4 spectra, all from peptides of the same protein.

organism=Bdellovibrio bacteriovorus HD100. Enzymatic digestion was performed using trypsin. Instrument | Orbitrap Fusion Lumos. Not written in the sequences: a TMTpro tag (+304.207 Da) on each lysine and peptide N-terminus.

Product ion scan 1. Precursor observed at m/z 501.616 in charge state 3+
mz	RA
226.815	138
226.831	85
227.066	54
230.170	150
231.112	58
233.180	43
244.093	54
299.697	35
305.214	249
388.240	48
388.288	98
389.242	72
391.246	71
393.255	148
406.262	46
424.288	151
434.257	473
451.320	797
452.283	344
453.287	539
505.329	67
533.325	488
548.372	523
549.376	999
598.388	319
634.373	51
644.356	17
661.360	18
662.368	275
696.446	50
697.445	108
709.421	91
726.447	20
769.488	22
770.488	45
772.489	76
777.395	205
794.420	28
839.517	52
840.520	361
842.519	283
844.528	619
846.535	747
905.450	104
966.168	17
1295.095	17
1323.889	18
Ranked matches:
1) EVEDQFK | 0.98
Identified fragments:
mz,ion
299.697,y2(2+)
305.214,cleaved tag
406.262,a1
434.257,b1
451.320,y1
505.329,a2
533.325,b2
598.388,y2
634.373,a3
644.356,b3-H2O
662.368,b3
709.421,y3-NH3
726.447,y3
777.395,b4
905.450,b5

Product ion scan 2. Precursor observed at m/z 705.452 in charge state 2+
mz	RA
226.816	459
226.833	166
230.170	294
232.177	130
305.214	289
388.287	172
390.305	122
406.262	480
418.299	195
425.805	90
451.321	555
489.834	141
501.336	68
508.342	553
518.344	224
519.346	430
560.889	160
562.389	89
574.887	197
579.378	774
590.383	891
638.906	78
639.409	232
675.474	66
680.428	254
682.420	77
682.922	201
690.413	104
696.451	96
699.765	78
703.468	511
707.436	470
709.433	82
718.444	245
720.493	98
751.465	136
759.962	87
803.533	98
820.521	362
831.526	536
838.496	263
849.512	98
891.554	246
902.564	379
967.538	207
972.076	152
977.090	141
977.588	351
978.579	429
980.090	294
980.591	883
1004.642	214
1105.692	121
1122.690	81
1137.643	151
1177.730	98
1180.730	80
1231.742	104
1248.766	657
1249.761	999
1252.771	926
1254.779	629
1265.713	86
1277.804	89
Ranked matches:
1) TLALQAGK | 0.99
Identified fragments:
mz,ion
305.214,cleaved tag
406.262,b1
451.321,y1
501.336,b2-H2O
508.342,y2
519.346,b2
562.389,a3
579.378,y3
590.383,b3
675.474,a4
690.413,y4-NH3
696.451,p-H2O(2+)
703.468,b4
707.436,y4
803.533,a5
820.521,y5
831.526,b5
891.554,y6
902.564,b6
1004.642,y7
Apparently also in the isolation window: LKQGIESATQK (3+, m/z 705.77): y3 680.428, y4 751.465, y5 838.496, y6 967.538, y8 1137.643, b6 1277.804

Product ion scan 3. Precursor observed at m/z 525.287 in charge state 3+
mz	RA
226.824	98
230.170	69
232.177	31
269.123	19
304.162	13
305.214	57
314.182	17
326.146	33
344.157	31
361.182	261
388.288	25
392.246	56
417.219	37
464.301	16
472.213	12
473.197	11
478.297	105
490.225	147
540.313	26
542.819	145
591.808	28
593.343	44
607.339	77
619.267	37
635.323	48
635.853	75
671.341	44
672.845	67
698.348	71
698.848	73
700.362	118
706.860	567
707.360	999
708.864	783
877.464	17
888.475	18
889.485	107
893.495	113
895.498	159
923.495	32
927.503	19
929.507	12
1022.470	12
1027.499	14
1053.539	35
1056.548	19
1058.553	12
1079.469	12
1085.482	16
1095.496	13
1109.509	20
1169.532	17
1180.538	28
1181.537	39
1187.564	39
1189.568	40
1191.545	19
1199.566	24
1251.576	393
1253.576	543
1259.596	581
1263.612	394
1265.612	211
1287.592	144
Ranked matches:
1) SMKEEGER | 0.99
Identified fragments:
mz,ion
304.162,y2
305.214,cleaved tag
344.157,y3-NH3
361.182,y3
392.246,b1
472.213,y4-H2O
473.197,y4-NH3
478.297,b3(2+)
490.225,y4
542.819,b4(2+)
591.808,y7(2+)
607.339,b5(2+)
619.267,y5
635.853,b6(2+)

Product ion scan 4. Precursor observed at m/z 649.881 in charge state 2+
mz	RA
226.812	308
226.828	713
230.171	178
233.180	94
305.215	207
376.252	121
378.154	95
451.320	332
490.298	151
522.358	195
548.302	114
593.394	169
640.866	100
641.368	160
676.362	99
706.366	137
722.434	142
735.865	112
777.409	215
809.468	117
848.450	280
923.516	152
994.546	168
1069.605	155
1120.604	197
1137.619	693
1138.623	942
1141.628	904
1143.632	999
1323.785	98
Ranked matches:
1) ANSEAAK | 0.99
Identified fragments:
mz,ion
305.215,cleaved tag
376.252,b1
451.320,y1
490.298,b2
522.358,y2
593.394,y3
640.866,p-H2O(2+)
641.368,p-NH3(2+)
706.366,b4
722.434,y4
777.409,b5
809.468,y5
848.450,b6
923.516,y6

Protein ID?
Ribonuclease Y 1 (rny1, Q6MNQ3).

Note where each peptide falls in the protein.
ANSEAAK (44-50), EVEDQFK (94-100), SMKEEGER (299-306), TLALQAGK (462-469).

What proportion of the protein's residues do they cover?
Out of 521 residues, 30; that is 6%.